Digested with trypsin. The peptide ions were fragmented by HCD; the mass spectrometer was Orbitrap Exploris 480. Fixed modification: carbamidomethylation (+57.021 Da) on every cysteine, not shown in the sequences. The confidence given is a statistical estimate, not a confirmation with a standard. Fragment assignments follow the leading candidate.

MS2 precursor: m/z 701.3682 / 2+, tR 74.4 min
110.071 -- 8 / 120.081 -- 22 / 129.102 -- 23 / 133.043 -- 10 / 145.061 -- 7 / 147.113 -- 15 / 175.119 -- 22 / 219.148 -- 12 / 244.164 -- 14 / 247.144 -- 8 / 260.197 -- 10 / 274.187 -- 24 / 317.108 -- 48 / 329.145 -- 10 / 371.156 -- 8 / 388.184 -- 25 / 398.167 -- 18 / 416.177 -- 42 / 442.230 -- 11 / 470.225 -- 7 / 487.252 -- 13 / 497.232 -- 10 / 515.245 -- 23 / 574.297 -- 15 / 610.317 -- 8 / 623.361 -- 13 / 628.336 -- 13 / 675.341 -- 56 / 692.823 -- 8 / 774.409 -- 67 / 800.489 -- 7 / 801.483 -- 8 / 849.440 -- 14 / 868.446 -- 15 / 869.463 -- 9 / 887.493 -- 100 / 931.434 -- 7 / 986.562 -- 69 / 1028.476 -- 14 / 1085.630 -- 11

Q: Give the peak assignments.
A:
- 145.061: b(2)
- 175.119: y(1)
- 274.187: y(2)
- 317.108: b(4)
- 329.145: internal-NDV
- 388.184: a(5)
- 398.167: b(5)-H2O
- 416.177: b(5)
- 487.252: a(6)
- 497.232: b(6)-H2O
- 515.245: b(6)
- 574.297: y(5)
- 610.317: b(7)-H2O
- 675.341: y(6)
- 774.409: y(7)
- 887.493: y(8)
- 986.562: y(9)
- 1085.630: y(10)

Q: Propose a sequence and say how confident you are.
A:
#1 SGGDVVLVTANDVR (near certain, 99%)

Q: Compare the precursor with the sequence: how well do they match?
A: The m/z should be 701.3703 in theory, so the error is -2.9 ppm.